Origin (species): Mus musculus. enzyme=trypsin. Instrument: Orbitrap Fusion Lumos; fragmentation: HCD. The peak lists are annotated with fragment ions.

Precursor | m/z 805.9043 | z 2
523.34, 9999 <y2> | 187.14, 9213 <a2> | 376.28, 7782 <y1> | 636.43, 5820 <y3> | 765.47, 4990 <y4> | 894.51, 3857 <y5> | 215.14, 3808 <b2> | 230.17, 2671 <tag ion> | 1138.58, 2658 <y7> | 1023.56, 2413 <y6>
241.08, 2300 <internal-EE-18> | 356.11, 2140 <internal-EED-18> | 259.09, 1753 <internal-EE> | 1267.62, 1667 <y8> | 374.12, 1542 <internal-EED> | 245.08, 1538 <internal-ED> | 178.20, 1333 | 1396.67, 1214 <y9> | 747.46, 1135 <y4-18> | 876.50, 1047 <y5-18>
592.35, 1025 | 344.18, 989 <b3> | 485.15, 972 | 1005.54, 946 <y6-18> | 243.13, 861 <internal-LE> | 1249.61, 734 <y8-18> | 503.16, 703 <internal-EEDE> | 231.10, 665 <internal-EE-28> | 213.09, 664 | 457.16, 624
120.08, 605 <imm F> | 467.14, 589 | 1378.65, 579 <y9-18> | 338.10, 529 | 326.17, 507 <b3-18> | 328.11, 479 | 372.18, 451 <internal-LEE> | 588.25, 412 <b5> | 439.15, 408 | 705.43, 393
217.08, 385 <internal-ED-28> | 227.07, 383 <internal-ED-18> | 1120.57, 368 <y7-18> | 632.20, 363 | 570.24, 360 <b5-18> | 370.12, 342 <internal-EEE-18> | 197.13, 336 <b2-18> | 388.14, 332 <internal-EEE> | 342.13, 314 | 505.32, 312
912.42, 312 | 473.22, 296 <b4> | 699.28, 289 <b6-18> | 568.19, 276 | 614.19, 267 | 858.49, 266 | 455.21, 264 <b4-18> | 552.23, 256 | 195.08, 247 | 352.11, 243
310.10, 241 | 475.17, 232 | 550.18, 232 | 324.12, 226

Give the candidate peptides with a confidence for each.
1. TLEEDEEELFK[TMT6plex], 0.99